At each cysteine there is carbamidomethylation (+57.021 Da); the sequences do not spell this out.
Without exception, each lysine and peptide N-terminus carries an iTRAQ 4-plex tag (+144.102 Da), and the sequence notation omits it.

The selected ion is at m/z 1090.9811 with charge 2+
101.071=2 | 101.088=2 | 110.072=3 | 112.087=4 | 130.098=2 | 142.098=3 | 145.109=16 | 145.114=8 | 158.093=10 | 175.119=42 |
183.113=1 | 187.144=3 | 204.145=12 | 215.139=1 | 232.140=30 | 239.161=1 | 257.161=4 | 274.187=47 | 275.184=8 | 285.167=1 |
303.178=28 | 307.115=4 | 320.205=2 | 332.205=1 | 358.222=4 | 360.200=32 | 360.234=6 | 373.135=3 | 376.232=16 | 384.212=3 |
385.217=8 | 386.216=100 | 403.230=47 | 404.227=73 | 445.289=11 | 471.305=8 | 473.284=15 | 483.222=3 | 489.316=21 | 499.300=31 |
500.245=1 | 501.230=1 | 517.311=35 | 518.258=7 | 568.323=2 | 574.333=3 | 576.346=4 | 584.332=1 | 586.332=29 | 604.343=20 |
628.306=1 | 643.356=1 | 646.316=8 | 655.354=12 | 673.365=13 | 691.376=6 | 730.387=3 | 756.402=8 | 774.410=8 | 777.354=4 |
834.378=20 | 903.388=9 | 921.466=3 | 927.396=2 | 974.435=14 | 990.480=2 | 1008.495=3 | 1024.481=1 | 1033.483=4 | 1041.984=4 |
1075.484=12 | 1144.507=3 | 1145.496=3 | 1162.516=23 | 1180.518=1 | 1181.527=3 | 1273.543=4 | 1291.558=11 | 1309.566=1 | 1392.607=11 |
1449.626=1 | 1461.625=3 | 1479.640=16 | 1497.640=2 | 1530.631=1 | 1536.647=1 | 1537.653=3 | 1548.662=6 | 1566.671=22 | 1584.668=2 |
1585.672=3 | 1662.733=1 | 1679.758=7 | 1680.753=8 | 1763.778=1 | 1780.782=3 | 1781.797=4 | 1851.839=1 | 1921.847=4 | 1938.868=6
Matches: {"SATLSSTESTAS[Phospho]GMQDEVR": 0.98}
Formula: C80[13C]3H142N24[15N]O39PS
Monoisotopic mass: 2179.9426 Da
Share of listed intensity explained: 79%
Stretches of unproven order: T7-E8, T10-S12
Matched peaks: 175.119: y1, 274.187: y2, 403.230: y3, 518.258: y4, 646.316: y5, 777.354: y6, 834.378: y7, 232.140: b1, 303.178: b2, 404.227: b3, 517.311: b4, 604.343: b5, 691.376: b6, 921.466: b8, 1008.495: b9, 158.093: y1-NH3, 257.161: y2-NH3, 385.217: y3-H2O, 500.245: y4-H2O, 501.230: y4-NH3, 628.306: y5-H2O, 974.435: y9-H3PO4, 1075.484: y10-H3PO4, 1162.516: y11-H3PO4, 1291.558: y12-H3PO4, 1392.607: y13-H3PO4, 1479.640: y14-H3PO4, 1566.671: y15-H3PO4, 1679.758: y16-H3PO4, 1851.839: y18-H3PO4, 285.167: b2-H2O, 386.216: b3-H2O, 499.300: b4-H2O, 586.332: b5-H2O, 673.365: b6-H2O, 774.410: b7-H2O, 990.480: b9-H2O, 1680.753: b16-H3PO4, 204.145: a1, 275.184: a2, 376.232: a3, 489.316: a4, 576.346: a5, 1041.984: prec-H3PO4^2, 187.144: TL-CO internal, 215.139: TL internal, 373.135: QDE internal, 101.071: Imm-Q, 112.087: Imm-R-NH3, 145.109: intact tag

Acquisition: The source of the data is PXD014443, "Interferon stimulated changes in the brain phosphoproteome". Taxonomy: Mus musculus. The sample: material: primary astrocytes; extract: singly phosphorylated peptides; fraction: 2. Protein digestion was performed with trypsin. Spectra from Q Exactive.